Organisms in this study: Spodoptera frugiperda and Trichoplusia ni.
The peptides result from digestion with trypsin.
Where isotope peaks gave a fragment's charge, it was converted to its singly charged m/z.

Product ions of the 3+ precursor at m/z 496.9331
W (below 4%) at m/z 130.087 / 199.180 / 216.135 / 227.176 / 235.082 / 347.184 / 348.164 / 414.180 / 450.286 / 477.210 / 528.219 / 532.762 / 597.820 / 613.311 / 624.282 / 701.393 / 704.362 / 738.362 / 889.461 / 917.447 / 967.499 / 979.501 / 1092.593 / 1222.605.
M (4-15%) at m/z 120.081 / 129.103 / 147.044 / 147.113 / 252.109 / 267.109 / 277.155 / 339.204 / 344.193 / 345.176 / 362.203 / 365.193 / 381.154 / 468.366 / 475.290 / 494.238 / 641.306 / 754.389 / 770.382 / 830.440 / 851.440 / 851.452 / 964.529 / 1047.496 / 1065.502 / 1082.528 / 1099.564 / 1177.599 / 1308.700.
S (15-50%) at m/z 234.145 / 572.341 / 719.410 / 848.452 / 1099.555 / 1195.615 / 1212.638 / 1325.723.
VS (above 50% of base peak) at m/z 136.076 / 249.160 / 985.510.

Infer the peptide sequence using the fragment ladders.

The 3+ precursor ion, m/z 496.9331, has neutral mass 1487.777 Da.

Beginning at water plus a proton (19.018), read the y ions from the C-terminus:
y1 147.113: +128.095 = K
y2 234.145: +87.032 = S
y3 362.203: +128.058 = Q
y4 475.290: +113.087 = L/I
y5 572.341: +97.051 = P
y6 719.410: +147.069 = F
y7 848.452: +129.042 = E
y8 985.510: +137.058 = H
y9 1099.555: +114.045 = N
y10 1212.638: +113.083 = L/I
y11 1325.723: +113.085 = L/I
Remainder from the last y ion to MH+: 163.06 = Y

Start at 1.007 (a proton) and follow the b series from the N-terminus:
b2 277.155: +276.148 = maybe L/I + Y; order not shown
b(n) 770.382: +493.227 = a stretch that the mass alone does not identify
b(n) 917.447: +147.065 = F

The peptide in the match is YLLNHEFPLQSK, at 1487.777 Da by calculation. The mass differences alone cannot distinguish L from I.

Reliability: very strong, 99%
Annotation: 136.076: imm Y; 985.510: y8; 249.160: a2; 572.341: y5; 1212.638: y10; 1325.723: y11; 719.410: y6; 848.452: y7; 1195.615: y10-NH3; 1099.555: y9; 234.145: y2; 494.238: internal LNHE; 277.155: b2; 1082.528: y9-NH3; 365.193: internal LNH; 1308.700: y11-NH3; 345.176: y3-NH3; 362.203: y3; 339.204: internal PLQ; 770.382: b6; 475.290: y4; 830.440: y7-H2O; 129.103: y1-H2O; 147.113: y1; 120.081: imm F; 344.193: y3-H2O; 252.109: internal NH; 267.109: internal HE; 381.154: internal NHE; 701.393: y6-H2O; 917.447: b7; 199.180: internal LL-CO; 216.135: y2-H2O; 889.461: a7; 597.820: y10-H2O++; 528.219: internal NHEF; 414.180: internal HEF; 130.087: y1-NH3; 967.499: y8-H2O; 227.176: internal LL